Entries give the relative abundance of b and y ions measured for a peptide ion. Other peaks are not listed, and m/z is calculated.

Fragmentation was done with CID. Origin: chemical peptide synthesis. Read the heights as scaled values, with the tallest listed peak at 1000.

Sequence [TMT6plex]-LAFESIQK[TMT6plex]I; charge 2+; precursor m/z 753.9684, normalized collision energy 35
<343.254, 270> "b1"
<414.291, 280> "b2"
<489.360, 180> "y2"
<561.360, 180> "b3"
<617.418, 240> "y3"
<688.421, 1000> "b8^2"
<690.402, 410> "b4"
<730.502, 150> "y4"
<777.434, 180> "b5"
<817.534, 390> "y5"
<890.518, 150> "b6"
<946.577, 240> "y6"
<1018.577, 160> "b7"
<1093.646, 330> "y7"
<1164.683, 440> "y8"

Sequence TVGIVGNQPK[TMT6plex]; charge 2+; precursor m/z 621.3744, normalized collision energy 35
<201.123, 20> "b2"
<258.145, 50> "b3"
<371.229, 110> "b4"
<376.276, 50> "y1"
<386.729, 10> "y5^2"
<436.264, 90> "y6^2"
<470.297, 120> "b5"
<473.328, 1000> "y2"
<492.806, 40> "y7^2"
<521.316, 280> "y8^2"
<527.319, 20> "b6"
<570.851, 20> "y9^2"
<601.387, 120> "y3"
<641.362, 30> "b7"
<715.430, 110> "y4"
<769.420, 280> "b8"
<772.451, 480> "y5"
<866.473, 20> "b9"
<871.520, 290> "y6"
<1041.625, 20> "y8"

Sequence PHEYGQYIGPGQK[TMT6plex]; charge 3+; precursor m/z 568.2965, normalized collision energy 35
<235.119, 30> "b2"
<252.671, 20> "y2^2"
<281.182, 10> "y3^2"
<329.708, 1000> "y4^2"
<356.656, 10> "b6^2"
<358.219, 790> "y5^2"
<364.162, 10> "b3"
<376.276, 410> "y1"
<414.761, 210> "y6^2"
<438.188, 210> "b7^2"
<494.730, 180> "b8^2"
<496.292, 230> "y7^2"
<504.334, 190> "y2"
<523.241, 260> "b9^2"
<527.225, 30> "b4"
<560.322, 20> "y8^2"
<561.356, 150> "y3"
<584.246, 20> "b5"
<600.278, 80> "b11^2"
<658.409, 360> "y4"
<664.307, 180> "b12^2"
<670.364, 30> "y10^2"
<712.305, 170> "b6"
<715.430, 650> "y5"
<734.885, 30> "y11^2"
<828.514, 20> "y6"
<875.368, 330> "b7"
<988.452, 440> "b8"
<991.577, 20> "y7"
<1045.474, 310> "b9"

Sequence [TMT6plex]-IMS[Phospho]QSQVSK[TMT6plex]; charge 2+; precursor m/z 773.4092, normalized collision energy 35
<343.254, 550> "b1"
<345.721, 220> "y4^2"
<376.276, 360> "y1"
<463.308, 810> "y2"
<474.295, 570> "b2"
<562.376, 530> "y3"
<602.286, 10> "y8^2"
<641.293, 20> "b3"
<690.435, 330> "y4"
<777.467, 390> "y5"
<856.384, 70> "b5"
<905.525, 1000> "y6"
<984.442, 130> "b6"
<1072.524, 370> "y7"
<1083.511, 380> "b7"
<1170.543, 40> "b8"
<1203.564, 170> "y8"

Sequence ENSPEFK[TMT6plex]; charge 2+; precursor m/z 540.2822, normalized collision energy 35
<244.093, 30> "b2"
<331.125, 70> "b3"
<375.223, 890> "y4^2"
<376.276, 700> "y1"
<418.739, 60> "y5^2"
<428.178, 20> "b4"
<475.761, 10> "y6^2"
<523.344, 1000> "y2"
<557.220, 10> "b5"
<652.387, 20> "y3"
<704.289, 10> "b6"
<749.440, 120> "y4"
<836.472, 20> "y5"

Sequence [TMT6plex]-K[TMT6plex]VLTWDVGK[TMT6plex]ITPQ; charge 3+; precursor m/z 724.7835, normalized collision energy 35
<244.129, 140> "y2"
<294.218, 40> "b1^2"
<343.752, 40> "b2^2"
<345.177, 40> "y3"
<400.294, 100> "b3^2"
<436.774, 40> "y6^2"
<450.818, 120> "b4^2"
<543.821, 40> "y8^2"
<587.428, 40> "b1"
<601.371, 660> "b6^2"
<650.905, 240> "b7^2"
<679.416, 80> "b8^2"
<686.497, 40> "b2"
<799.581, 40> "b3"
<815.519, 40> "y5"
<858.045, 200> "b9^2"
<872.540, 160> "y6"
<900.628, 100> "b4"
<914.587, 440> "b10^2"
<965.111, 1000> "b11^2"
<971.609, 160> "y7"
<1086.636, 60> "y8"
<1201.734, 40> "b6"
<1272.715, 20> "y9"

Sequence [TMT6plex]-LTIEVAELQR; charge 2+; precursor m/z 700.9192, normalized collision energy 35
<303.178, 30> "y2"
<343.254, 410> "b1"
<416.262, 600> "y3"
<444.302, 320> "b2"
<529.796, 90> "y9^2"
<545.304, 90> "y4"
<557.386, 240> "b3"
<616.341, 220> "y5"
<686.429, 730> "b4"
<715.410, 530> "y6"
<785.497, 550> "b5"
<844.452, 430> "y7"
<856.534, 490> "b6"
<957.536, 450> "y8"
<985.577, 990> "b7"
<1058.584, 1000> "y9"
<1098.661, 240> "b8"
<1226.719, 190> "b9"

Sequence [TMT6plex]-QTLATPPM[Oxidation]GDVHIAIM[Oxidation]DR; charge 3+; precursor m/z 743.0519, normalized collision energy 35
<290.146, 31> "y2"
<358.229, 123> "b1"
<436.226, 246> "y7^2"
<437.181, 138> "y3"
<459.276, 154> "b2"
<485.761, 123> "y8^2"
<543.274, 31> "y9^2"
<550.265, 154> "y4"
<572.361, 415> "b3"
<621.302, 769> "y5"
<643.398, 1000> "b4"
<645.302, 62> "y11^2"
<693.829, 169> "y12^2"
<734.387, 261> "y6"
<744.445, 354> "b5"
<747.385, 461> "b12^2"
<792.879, 154> "y14^2"
<803.927, 492> "b13^2"
<828.398, 46> "y15^2"
<839.445, 292> "b14^2"
<841.498, 31> "b6"
<871.445, 415> "y7"
<884.940, 15> "y16^2"
<895.987, 138> "b15^2"
<935.464, 77> "y17^2"
<938.551, 31> "b7"
<969.505, 46> "b16^2"
<970.514, 123> "y8"
<1027.018, 277> "b17^2"
<1085.586, 62> "b8"
<1142.608, 108> "b9"
<1257.635, 185> "b10"
<1289.598, 31> "y11"
<1356.703, 138> "b11"
<1386.650, 92> "y12"
<1483.703, 31> "y13"

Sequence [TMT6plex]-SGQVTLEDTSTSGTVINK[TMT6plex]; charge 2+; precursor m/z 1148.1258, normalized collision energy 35
<374.224, 30> "b2"
<376.276, 80> "y1"
<490.319, 210> "y2"
<502.282, 240> "b3"
<601.351, 240> "b4"
<603.403, 230> "y3"
<702.398, 320> "b5"
<797.430, 80> "y13^2"
<803.519, 20> "y5"
<815.482, 190> "b6"
<860.540, 190> "y6"
<897.488, 10> "y15^2"
<944.525, 350> "b7"
<947.572, 210> "y7"
<961.518, 20> "y16^2"
<1048.620, 200> "y8"
<1059.552, 1000> "b8"
<1135.652, 130> "y9"
<1160.600, 60> "b9"
<1236.700, 700> "y10"
<1247.632, 90> "b10"
<1348.679, 60> "b11"
<1351.727, 290> "y11"
<1435.711, 50> "b12"
<1480.769, 200> "y12"
<1492.733, 40> "b13"
<1593.853, 180> "y13"
<1692.849, 100> "b15"
<1694.901, 200> "y14"
<1793.969, 40> "y15"
<1805.933, 130> "b16"
<1919.976, 70> "b17"
<1922.028, 40> "y16"
<1979.049, 30> "y17"

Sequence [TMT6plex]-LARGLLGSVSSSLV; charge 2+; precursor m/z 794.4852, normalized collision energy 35
<343.254, 20> "b1"
<414.291, 10> "b2"
<455.805, 20> "b7^2"
<492.266, 10> "y5"
<499.321, 60> "b8^2"
<548.856, 90> "b9^2"
<570.393, 40> "b3"
<592.372, 120> "b10^2"
<627.414, 160> "b4"
<635.888, 190> "b11^2"
<678.367, 40> "y7"
<679.404, 1000> "b12^2"
<735.388, 470> "y8"
<740.498, 50> "b5"
<853.582, 100> "b6"
<910.604, 30> "b7"
<997.636, 40> "b8"
<1096.704, 130> "b9"
<1174.679, 20> "y12"
<1183.736, 60> "b10"
<1245.716, 50> "y13"
<1270.768, 40> "b11"
<1357.800, 60> "b12"